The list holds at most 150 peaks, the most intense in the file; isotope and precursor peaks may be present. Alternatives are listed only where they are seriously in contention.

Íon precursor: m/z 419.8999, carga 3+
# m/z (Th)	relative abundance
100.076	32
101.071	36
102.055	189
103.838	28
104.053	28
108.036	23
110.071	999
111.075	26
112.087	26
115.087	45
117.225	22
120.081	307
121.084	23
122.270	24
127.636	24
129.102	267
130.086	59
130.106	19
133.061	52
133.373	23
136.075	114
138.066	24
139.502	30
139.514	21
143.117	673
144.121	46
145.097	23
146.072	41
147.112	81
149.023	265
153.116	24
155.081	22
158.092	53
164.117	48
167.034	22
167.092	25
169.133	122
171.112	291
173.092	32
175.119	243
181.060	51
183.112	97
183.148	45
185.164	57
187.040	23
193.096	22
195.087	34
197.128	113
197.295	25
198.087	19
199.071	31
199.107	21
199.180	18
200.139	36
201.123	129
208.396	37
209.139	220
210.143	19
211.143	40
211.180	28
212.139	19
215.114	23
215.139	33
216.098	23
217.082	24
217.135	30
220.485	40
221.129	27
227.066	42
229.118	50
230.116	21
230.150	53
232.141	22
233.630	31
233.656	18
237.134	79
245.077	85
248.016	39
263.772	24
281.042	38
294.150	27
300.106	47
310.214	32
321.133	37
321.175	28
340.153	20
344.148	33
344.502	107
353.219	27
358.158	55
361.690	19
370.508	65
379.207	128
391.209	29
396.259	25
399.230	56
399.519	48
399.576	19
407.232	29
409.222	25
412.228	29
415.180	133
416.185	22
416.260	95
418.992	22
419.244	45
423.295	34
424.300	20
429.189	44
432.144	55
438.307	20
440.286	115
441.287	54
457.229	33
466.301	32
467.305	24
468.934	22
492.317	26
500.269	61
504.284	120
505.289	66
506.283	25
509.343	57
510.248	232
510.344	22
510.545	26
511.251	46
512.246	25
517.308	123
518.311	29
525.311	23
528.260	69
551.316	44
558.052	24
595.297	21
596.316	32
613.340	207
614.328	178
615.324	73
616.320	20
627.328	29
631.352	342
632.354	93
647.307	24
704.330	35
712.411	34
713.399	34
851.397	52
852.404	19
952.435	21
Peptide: AVEDLVNTQIR - 99%
PTMs: none
Theoretical neutral mass: 1256.6725 Da
Mass error: +4.3 ppm
Bond coverage: 7 of 10
Annotated peaks: 175.119 (y1), 416.260 (y3), 517.308 (y4), 631.352 (y5), 171.112 (b2), 415.180 (b4), 528.260 (b5), 627.328 (b6), 158.092 (y1-NH3), 399.230 (y3-NH3), 613.340 (y5-H2O), 614.328 (y5-NH3), 712.411 (y6-H2O), 713.399 (y6-NH3), 510.248 (b5-H2O), 143.117 (a2), 500.269 (a5), 358.158 (int EDL), 457.229 (int VEDL), 101.071 (Imm-Q), 102.055 (Imm-E), 112.087 (Imm-R-NH3), 144.121 (a2 isotope), 416.185 (b4 isotope), 511.251 (b5-H2O isotope), 518.311 (y4 isotope), 632.354 (y5 isotope)
Probable co-eluting peptide: AKPVLLEPIM[+15.9949]K (3+, m/z 418.92): 147.112 (y1), 200.139 (b2), 396.259 (b4), 407.232 (y3), 504.284 (y4), 509.343 (b5)

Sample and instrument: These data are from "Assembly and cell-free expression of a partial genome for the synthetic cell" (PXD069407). The digestion used trypsin. Acquired on Q Exactive.